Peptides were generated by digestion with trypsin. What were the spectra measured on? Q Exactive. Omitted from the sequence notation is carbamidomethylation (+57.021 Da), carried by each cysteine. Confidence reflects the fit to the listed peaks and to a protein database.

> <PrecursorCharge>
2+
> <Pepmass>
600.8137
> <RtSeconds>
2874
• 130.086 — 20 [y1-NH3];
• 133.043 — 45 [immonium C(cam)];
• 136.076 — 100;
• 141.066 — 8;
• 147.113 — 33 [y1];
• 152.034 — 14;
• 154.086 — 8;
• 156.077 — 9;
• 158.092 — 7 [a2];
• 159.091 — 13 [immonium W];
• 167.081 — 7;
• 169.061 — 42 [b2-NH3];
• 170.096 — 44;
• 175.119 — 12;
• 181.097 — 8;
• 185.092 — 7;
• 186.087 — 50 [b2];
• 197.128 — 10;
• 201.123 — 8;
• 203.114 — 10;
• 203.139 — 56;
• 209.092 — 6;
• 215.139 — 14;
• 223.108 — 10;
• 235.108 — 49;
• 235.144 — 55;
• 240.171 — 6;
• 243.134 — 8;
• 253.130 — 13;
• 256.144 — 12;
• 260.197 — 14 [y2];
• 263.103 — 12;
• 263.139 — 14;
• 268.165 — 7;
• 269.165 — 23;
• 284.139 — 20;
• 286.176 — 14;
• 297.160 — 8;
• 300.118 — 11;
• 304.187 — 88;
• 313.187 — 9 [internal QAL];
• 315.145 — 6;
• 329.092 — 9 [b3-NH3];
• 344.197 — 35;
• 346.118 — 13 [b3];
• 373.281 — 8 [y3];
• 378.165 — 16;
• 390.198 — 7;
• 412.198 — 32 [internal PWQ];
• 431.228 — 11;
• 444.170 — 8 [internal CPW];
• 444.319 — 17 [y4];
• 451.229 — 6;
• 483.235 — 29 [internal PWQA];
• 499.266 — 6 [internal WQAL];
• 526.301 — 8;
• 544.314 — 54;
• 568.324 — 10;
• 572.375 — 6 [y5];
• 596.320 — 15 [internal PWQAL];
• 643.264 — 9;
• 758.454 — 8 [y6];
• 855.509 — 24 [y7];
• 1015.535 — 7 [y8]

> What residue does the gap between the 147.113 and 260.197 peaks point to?
The gap equals 113.084 and corresponds to leucine or isoleucine (L/I), which has a residue mass of 113.084.

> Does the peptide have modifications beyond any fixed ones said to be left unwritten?
Negative.

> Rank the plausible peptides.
{"GQCPWQALLK": "firm, 99%"}

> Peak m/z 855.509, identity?
The ion y7 accounts for m/z 855.509: the last 7 residues (PWQALLK), charge 1+.

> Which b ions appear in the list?
b2 and b3.